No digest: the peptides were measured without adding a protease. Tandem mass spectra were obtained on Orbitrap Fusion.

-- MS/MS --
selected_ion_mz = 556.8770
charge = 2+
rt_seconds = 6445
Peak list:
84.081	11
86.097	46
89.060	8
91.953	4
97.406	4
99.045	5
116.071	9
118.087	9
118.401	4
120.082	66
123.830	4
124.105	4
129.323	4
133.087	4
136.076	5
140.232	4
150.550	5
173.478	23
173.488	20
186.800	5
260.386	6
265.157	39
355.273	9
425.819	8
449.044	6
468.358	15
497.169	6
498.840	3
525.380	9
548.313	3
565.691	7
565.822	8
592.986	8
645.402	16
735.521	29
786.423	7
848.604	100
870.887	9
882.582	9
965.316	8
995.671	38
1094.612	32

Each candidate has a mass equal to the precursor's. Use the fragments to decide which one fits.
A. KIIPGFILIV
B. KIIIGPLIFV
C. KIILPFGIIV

B

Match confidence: very high, 99%
Annotated peaks: [(84.081, "immonium K-NH3"), (86.097, "immonium L/I"), (118.087, "y1"), (120.082, "immonium F"), (265.157, "y2"), (355.273, "b3"), (468.358, "b4"), (525.380, "b5"), (645.402, "y6"), (735.521, "b7"), (848.604, "b8"), (995.671, "b9")]